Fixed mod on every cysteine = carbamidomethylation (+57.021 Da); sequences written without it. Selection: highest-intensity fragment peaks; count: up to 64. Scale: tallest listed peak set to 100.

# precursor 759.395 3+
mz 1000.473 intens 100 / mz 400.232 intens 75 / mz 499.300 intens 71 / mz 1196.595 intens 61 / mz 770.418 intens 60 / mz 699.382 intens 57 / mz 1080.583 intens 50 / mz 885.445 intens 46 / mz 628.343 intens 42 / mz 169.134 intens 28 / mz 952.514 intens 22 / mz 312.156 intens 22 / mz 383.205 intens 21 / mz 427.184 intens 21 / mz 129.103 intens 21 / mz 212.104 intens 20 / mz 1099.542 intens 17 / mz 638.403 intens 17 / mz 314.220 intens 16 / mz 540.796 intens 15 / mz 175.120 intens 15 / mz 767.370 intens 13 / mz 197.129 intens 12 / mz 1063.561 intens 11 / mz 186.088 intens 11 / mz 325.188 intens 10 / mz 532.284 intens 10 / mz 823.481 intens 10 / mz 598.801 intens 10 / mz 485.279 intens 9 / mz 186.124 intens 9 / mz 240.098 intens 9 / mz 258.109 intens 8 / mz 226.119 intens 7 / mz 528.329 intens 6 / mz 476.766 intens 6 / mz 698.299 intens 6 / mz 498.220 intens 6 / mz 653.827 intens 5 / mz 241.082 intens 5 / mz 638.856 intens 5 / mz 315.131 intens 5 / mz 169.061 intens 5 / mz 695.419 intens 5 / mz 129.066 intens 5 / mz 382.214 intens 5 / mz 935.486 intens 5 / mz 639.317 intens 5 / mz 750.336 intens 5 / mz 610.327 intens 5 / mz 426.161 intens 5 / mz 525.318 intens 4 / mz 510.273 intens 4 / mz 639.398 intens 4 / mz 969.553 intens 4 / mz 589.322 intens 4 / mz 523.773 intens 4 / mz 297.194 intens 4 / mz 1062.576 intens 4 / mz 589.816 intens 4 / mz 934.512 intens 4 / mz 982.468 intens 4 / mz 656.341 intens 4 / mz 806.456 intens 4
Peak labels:
175.120: y(1)
400.232: y(3)
499.300: y(4)
628.343: y(5)
699.382: y(6)
770.418: y(7)
885.445: y(8)
1000.473: y(9)
1099.542: y(10)
1196.595: y(11)
598.801: y(11)²⁺
186.124: b(2)
314.220: b(3)
525.318: b(5)
638.403: b(6)
695.419: b(7)
823.481: b(8)
476.766: b(9)²⁺
1080.583: b(10)
540.796: b(10)²⁺
589.322: b(11)²⁺
638.856: b(12)²⁺
383.205: y(3)-NH3
610.327: y(5)-H2O
982.468: y(9)-H2O
653.827: y(12)-H2O²⁺
297.194: b(3)-NH3
806.456: b(8)-NH3
934.512: b(9)-H2O
1062.576: b(10)-H2O
1063.561: b(10)-NH3
532.284: b(10)-NH3²⁺
169.134: int. PV-CO
186.088: int. GQ
197.129: int. PV
212.104: int. PN
226.119: int. QP
240.098: int. QE-H2O
258.109: int. QE
312.156: int. PVD
315.131: int. GQE
325.188: int. PNI
427.184: int. PVDD
498.220: int. PVDDA
639.317: int. PNIGQE
ID: KGKPNIGQEQPVDDAAEVPQR
Probability correct: 99%
Modified residues: none | Molecular formula: C96H158N30O34 | Theoretical neutral mass: 2275.1557 Da | Share of listed intensity explained: 87% | Bonds covered: 17 of 20 | From protein: Protein OS-9 (OS9, Q13438) | Species: Homo sapiens | Precursor neutral mass: 2275.163 Da

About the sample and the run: Organism(s): Homo sapiens. Peptides were generated by digestion with trypsin. The method of fragmentation was HCD.